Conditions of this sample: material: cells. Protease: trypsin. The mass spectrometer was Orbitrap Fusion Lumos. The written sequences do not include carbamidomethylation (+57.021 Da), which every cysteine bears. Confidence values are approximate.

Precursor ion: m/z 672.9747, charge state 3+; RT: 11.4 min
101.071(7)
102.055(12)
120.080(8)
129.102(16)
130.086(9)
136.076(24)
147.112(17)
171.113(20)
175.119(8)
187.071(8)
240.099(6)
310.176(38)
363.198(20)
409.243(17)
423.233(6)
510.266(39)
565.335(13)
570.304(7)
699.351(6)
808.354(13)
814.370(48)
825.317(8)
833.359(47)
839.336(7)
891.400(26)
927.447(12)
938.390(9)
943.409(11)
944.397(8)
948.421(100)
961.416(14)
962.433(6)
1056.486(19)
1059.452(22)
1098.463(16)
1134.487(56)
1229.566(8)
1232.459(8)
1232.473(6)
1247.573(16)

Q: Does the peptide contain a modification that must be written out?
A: No.

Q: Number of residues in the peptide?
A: Length: 16 residues.

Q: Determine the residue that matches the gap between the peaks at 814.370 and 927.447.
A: The spacing comes out at 113.077. That corresponds to leucine or isoleucine (L/I), residue mass 113.084.

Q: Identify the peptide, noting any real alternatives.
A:
#1 LTAHFEDLEQCYFSTR	very strong

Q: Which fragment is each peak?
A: Q immonium = 101.071; E immonium = 102.055; F immonium = 120.080; Y immonium = 136.076; y(1) = 175.119; y(3) = 363.198; b(4) = 423.233; y(4) = 510.266; b(5) = 570.304; b(6) = 699.351; b(7) = 814.370; y(6) = 833.359; b(8) = 927.447; y(7)-H2O = 943.409; y(7)-NH3 = 944.397; y(7) = 961.416

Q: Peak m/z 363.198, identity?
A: Ion: y(3). m/z: 363.198. Corresponds to the last 3 residues (STR), charge 1+.